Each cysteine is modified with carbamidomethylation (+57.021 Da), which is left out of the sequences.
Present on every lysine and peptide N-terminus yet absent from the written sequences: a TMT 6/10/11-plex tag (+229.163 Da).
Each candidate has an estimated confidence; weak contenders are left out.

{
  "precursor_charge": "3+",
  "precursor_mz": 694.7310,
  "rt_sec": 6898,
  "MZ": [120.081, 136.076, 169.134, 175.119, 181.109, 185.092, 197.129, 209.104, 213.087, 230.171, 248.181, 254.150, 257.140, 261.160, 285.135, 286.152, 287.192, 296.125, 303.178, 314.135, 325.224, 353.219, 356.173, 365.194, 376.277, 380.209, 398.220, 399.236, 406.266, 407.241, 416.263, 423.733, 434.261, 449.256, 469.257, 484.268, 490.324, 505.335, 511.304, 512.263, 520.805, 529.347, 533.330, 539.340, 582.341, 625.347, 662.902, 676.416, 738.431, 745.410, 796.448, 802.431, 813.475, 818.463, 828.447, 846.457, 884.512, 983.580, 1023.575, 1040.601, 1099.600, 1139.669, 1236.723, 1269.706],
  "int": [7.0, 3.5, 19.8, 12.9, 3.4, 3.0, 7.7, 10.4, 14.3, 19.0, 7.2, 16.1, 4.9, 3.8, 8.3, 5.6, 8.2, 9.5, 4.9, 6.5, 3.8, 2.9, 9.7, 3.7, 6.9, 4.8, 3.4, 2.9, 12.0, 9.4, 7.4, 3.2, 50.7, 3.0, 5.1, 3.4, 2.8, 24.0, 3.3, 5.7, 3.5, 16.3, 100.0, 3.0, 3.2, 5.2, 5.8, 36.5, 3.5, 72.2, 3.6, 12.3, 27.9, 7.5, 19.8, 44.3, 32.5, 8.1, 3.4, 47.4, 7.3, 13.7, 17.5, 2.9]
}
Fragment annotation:
| m/z | ion |
|---|---|
| 175.119 | y1 |
| 303.178 | y2 |
| 416.263 | y3 |
| 529.347 | y4 |
| 676.416 | y5 |
| 813.475 | y6 |
| 407.241 | y6++ |
| 884.512 | y7 |
| 983.580 | y8 |
| 1040.601 | y9 |
| 520.805 | y9++ |
| 1139.669 | y10 |
| 1236.723 | y11 |
| 287.192 | b1 |
| 434.261 | b2 |
| 533.330 | b3 |
| 745.410 | b5 |
| 846.457 | b6 |
| 1099.600 | b9 |
| 1269.706 | b11 |
| 286.152 | y2-NH3 |
| 399.236 | y3-NH3 |
| 796.448 | y6-NH3 |
| 1023.575 | y9-NH3 |
| 828.447 | b6-H2O |
| 406.266 | a2 |
| 505.335 | a3 |
| 818.463 | a6 |
| 169.134 | internal VP-CO |
| 181.109 | internal AH-CO |
| 185.092 | internal PD-CO |
| 197.129 | internal VP |
| 209.104 | internal AH |
| 213.087 | internal PD |
| 254.150 | internal PVG |
| 257.140 | internal HF-CO |
| 261.160 | internal FL |
| 285.135 | internal HF |
| 296.125 | internal PDT-H2O |
| 314.135 | internal PDT |
| 353.219 | internal PVGV |
| 356.173 | internal AHF |
| 365.194 | internal GVAH |
| 398.220 | internal HFL |
| 469.257 | internal AHFL |
| 511.304 | internal HFLL |
| 120.081 | F immonium |
| 230.171 | tag ion |
Sequence: GFVPDTPVGVAHFLLQR
Probability correct: 99%
Mods: only the fixed ones | Monoisotopic mass: 2081.1625 Da | Precursor mass error: +4.2 ppm | Explained intensity: 91% | Cleavages seen: 15 of 16 | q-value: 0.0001 | From protein: IQ motif and SEC7 domain-containing protein 1 (Iqsec1, Q8R0S2) | Organism: Mus musculus | Precursor neutral mass: 2081.171 Da | Order not fixed by the main ion series: P4-D5

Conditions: Biological source: Mus musculus. Sample conditions: material: spinal cord, Triton X-100 insoluble fraction; extract: 0.5% Triton X-100 insoluble fraction. Digestion of the proteins employed trypsin. Spectra were acquired on Orbitrap Fusion Lumos.